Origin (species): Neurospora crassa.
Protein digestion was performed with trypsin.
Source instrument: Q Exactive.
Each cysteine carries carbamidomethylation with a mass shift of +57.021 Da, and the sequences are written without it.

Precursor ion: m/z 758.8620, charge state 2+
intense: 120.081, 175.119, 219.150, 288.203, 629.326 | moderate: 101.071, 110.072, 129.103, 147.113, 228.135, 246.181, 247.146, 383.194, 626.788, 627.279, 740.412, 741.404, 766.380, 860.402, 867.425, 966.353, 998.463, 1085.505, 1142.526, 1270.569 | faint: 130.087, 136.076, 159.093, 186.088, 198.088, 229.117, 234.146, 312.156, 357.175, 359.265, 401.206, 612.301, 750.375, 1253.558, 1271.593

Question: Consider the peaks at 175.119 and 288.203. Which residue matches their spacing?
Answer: The residue mass of leucine or isoleucine (L/I) is 113.084, which matches the gap of 113.084.

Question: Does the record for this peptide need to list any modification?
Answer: No reportable modification.

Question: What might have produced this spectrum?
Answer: {"FVQGSMTHPEDLR": 0.99}

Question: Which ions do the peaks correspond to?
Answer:
288.203 → y2
629.326 → y5
120.081 → F immonium
219.150 → a2
175.119 → y1
1142.526 → y10
110.072 → H immonium
101.071 → Q immonium
766.380 → y6
867.425 → y7
627.279 → y11-NH3++
1085.505 → y9
998.463 → y8
626.788 → y11-H2O++
228.135 → int(VQ)
1270.569 → y11
247.146 → b2
1253.558 → y11-NH3
612.301 → y5-NH3
186.088 → int(QG)
229.117 → int(DL)

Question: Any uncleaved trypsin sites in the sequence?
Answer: No site was missed.

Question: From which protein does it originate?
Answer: ethanolamine kinase (NCU02726, Q7SGC3), residues 147 to 159.

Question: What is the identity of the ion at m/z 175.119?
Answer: Ion y1 is the peak at m/z 175.119: the last residue (R), charge 1+.

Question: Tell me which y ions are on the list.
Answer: y1, y2, y5, y6, y7, y8, y9, y10 and y11.